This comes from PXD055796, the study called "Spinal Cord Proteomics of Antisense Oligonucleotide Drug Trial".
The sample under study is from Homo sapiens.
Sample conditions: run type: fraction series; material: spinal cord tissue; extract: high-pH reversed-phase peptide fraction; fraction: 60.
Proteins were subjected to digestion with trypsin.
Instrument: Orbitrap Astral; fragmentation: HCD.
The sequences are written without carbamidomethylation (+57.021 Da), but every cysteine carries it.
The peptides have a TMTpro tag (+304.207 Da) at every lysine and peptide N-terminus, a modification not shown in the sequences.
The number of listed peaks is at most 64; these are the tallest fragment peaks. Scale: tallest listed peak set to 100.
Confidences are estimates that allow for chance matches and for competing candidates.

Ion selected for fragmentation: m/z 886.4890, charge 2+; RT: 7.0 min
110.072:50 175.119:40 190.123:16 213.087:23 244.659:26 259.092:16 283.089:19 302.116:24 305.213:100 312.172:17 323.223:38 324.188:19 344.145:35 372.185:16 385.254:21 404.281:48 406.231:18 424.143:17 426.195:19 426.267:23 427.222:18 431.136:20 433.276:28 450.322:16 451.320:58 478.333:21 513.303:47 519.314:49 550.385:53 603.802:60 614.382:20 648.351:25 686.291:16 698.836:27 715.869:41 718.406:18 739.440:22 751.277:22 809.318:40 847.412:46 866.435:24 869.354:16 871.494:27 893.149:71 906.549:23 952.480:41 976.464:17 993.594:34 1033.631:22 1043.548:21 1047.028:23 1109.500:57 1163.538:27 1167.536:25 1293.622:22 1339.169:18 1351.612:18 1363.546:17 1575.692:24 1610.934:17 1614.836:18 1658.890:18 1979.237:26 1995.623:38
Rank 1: VDEMSQDIVK
P(correct): 0.99
Other contenders: nothing close
Theoretical neutral mass: 1770.9683 Da
Error: -2.7 ppm
Backbone bonds with an ion: 8 of 9
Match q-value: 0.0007
From protein: Eukaryotic translation initiation factor 3 subunit H (EIF3H, O15372)
Protein positions: 250-259
Explained peaks: 305.213 -> cleaved tag | 404.281 -> b1 | 451.320 -> y1 | 519.314 -> b2 | 550.385 -> y2 | 648.351 -> b3 | 866.435 -> b5 | 906.549 -> y5 | 976.464 -> b6-H2O | 993.594 -> y6 | 1109.500 -> b7